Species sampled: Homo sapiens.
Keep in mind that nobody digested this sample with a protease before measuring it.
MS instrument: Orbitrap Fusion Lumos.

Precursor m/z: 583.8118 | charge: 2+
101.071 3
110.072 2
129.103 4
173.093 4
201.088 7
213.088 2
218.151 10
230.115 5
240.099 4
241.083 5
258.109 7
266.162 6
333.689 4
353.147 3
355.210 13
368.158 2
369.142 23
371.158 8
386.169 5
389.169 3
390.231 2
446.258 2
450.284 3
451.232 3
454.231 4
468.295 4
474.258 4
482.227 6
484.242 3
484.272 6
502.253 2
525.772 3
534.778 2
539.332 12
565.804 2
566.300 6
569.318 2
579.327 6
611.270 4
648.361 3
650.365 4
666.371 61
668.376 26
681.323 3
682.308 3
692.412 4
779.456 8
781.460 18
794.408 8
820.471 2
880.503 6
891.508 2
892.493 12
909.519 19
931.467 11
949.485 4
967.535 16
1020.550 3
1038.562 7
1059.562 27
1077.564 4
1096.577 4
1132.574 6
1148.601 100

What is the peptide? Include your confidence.
QEQIEAIHKA
Estimated probability: 99%
Other possibilities: none in contention

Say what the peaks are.
b9-H2O	1059.562
y6	668.376
b3-NH3	369.142
y8	909.519
y7	781.460
y3	355.210
y8-NH3	892.493
y5	539.332
b8-H2O	931.467
y2	218.151
b7-H2O	794.408
b2	258.109
y9	1038.562
b4-NH3	482.227
internal HK	266.162
b2-NH3	241.083
b3	386.169
a2	230.115
y4	468.295
b9	1077.564
b8	949.485
b5-NH3	611.270
y6-H2O	650.365
b2-H2O	240.099
b6-H2O	681.323
y9-H2O	1020.550
y4-H2O	450.284
internal EAIH	451.232
a1	101.071
b6-NH3	682.308
b3-H2O	368.158
y8-H2O++	446.258
immonium H	110.072
y8-H2O	891.508
Looks chimeric with: AESTLPGRHTV, 2+, precursor 584.31. Ions: b2 201.088, b4 389.169, b5 502.253, y5 569.318, y6 666.371, y7 779.456, y8 880.503, y9 967.535, y10 1096.577